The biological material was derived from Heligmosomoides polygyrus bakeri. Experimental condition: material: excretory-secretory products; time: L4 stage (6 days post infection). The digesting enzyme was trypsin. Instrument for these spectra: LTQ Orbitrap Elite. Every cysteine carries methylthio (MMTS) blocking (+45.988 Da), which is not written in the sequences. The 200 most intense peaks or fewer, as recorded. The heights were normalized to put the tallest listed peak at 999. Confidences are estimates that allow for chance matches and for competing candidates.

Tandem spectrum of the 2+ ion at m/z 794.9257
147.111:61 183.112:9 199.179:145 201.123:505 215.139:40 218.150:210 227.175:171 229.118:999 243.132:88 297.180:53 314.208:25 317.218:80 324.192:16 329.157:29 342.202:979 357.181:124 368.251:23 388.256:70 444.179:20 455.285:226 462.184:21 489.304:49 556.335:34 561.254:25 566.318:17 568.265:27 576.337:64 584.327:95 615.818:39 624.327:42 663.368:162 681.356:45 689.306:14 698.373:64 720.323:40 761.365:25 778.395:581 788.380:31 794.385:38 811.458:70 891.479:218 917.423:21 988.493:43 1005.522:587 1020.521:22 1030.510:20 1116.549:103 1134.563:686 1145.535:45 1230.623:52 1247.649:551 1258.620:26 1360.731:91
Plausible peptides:
#1 DIILENIDSSTAVAK: 99%
Elemental formula: C68H117N17O26
Monoisotopic mass: 1587.8356 Da
Precursor mass error: +0.8 ppm
Explained intensity: 92%
Measured neutral mass: 1587.837 Da
Order taken from the database: D1-I2
Ions assigned: [(147.111, "y1"), (199.179, "internal II-CO"), (201.123, "a2"), (215.139, "internal LE-CO"), (218.150, "y2"), (227.175, "internal II"), (229.118, "b2"), (243.132, "internal LE"), (314.208, "a3"), (317.218, "y3"), (324.192, "b3-H2O"), (342.202, "b3"), (388.256, "y4"), (455.285, "b4"), (489.304, "y5"), (556.335, "a5"), (566.318, "b5-H2O"), (576.337, "y6"), (584.327, "b5"), (615.818, "y12-NH3²⁺"), (624.327, "y12²⁺"), (663.368, "y7"), (698.373, "b6"), (761.365, "y8-NH3"), (778.395, "y8"), (811.458, "b7"), (891.479, "y9"), (988.493, "y10-NH3"), (1005.522, "y10"), (1116.549, "y11-H2O"), (1134.563, "y11"), (1230.623, "y12-NH3"), (1247.649, "y12"), (1360.731, "y13")]